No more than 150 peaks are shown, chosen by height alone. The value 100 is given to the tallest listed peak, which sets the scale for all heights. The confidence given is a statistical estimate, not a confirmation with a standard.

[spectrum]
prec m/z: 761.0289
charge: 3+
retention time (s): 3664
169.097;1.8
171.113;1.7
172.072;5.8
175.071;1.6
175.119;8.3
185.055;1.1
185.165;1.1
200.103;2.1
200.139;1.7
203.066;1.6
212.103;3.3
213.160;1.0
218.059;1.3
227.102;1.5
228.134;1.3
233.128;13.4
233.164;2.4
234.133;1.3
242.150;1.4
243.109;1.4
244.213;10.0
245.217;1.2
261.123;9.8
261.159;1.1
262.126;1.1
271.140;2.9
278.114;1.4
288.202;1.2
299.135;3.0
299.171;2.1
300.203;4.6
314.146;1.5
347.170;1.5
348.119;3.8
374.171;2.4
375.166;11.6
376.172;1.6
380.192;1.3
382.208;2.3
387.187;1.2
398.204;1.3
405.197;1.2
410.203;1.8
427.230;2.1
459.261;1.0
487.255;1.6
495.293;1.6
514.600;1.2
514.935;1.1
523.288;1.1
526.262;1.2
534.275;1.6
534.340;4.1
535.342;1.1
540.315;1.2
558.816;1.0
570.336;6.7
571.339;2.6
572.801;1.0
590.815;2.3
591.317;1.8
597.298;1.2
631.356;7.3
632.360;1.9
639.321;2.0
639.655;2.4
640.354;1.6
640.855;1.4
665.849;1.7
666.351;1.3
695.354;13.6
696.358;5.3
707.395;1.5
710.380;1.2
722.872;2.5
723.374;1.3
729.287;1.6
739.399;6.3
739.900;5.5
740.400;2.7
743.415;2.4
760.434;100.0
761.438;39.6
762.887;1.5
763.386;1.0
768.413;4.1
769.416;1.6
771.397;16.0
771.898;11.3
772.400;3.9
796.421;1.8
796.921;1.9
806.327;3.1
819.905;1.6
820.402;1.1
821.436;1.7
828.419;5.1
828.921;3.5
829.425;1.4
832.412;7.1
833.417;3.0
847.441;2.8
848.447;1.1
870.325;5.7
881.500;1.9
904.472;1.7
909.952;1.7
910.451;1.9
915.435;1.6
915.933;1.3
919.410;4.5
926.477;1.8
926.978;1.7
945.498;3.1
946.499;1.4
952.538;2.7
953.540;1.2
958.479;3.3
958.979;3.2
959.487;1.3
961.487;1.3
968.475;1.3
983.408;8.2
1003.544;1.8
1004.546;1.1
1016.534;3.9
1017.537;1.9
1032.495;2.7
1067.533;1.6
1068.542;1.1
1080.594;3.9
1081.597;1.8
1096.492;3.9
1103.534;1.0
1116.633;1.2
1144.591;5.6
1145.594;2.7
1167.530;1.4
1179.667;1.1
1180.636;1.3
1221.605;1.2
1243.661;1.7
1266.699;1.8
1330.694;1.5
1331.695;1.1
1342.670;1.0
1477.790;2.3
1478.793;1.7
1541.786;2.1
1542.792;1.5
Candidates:
  DSYPYNPNSVQALHPM[Oxidation]YLR	0.99
Modified residues: oxidation on M16 | Monoisotopic mass: 2280.0634 Da | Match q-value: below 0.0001 | Protein: 4-alpha-glucanotransferase (EHI_148560, C4LT26) | Neutral mass: 2280.065 Da | Residues the ladder does not order: D1-S2, P15-Y17
Assignments: 175.071 -> a2; 175.119 -> y1; 185.055 -> b2-H2O; 203.066 -> b2; 288.202 -> y2; 299.135 -> int(PNS); 299.171 -> int(VQA); 348.119 -> b3-H2O; 375.166 -> int(PYN); 376.172 -> int(PYN) 13C; 398.204 -> int(PNSV); 526.262 -> int(PNSVQ); 572.801 -> y9^2; 597.298 -> int(PNSVQA); 631.356 -> y5-CH4SO; 632.360 -> y5-CH4SO 13C; 639.321 -> y16^3; 639.655 -> y16^3 13C; 665.849 -> y11^2; 666.351 -> y11^2 13C; 695.354 -> y5; 696.358 -> y5 13C; 722.872 -> y12^2; 723.374 -> y12^2 13C; 739.399 -> y13-CH4SO^2; 739.900 -> y13-CH4SO^2 13C; 740.400 -> y13-CH4SO^2 13C2; 762.887 -> y13-NH3^2; 763.386 -> y13-NH3^2 13C; 768.413 -> y6-CH4SO; 769.416 -> y6-CH4SO 13C; 771.397 -> y13^2; 771.898 -> y13^2 13C; 772.400 -> y13^2 13C2; 796.421 -> y14-CH4SO^2; 796.921 -> y14-CH4SO^2 13C; 819.905 -> y14-NH3^2; 820.402 -> y14-NH3^2 13C; 828.419 -> y14^2; 828.921 -> y14^2 13C; 829.425 -> y14^2 13C2; 832.412 -> y6; 833.417 -> y6 13C; 881.500 -> y7-CH4SO; 909.952 -> y15^2; 910.451 -> y15^2 13C; 926.477 -> y16-CH4SO^2; 926.978 -> y16-CH4SO^2 13C; 945.498 -> y7; 946.499 -> y7 13C; 952.538 -> y8-CH4SO; 953.540 -> y8-CH4SO 13C; 958.479 -> y16^2; 958.979 -> y16^2 13C; 959.487 -> y16^2 13C2; 1016.534 -> y8; 1017.537 -> y8 13C; 1080.594 -> y9-CH4SO; 1081.597 -> y9-CH4SO 13C; 1144.591 -> y9; 1145.594 -> y9 13C; 1179.667 -> y10-CH4SO; 1243.661 -> y10; 1266.699 -> y11-CH4SO; 1330.694 -> y11; 1331.695 -> y11 13C; 1477.790 -> y13-CH4SO; 1478.793 -> y13-CH4SO 13C; 1541.786 -> y13; 1542.792 -> y13 13C

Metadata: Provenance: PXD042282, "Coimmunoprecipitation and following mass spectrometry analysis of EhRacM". The sample is from Entamoeba histolytica HM-1:IMSS. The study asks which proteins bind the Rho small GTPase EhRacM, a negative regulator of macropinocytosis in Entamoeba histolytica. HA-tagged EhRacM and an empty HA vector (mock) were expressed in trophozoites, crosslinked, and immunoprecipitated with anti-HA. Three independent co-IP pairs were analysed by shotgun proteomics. Sample details: strain: HM-1:IMSS; material: trophozoites; genotype: empty vector (pEhEx-HA mock); treatment: DSP crosslinking; medium: BIS medium; extract: anti-HA co-immunoprecipitation eluate. For digestion, trypsin was used. The instrument was Orbitrap Fusion Lumos.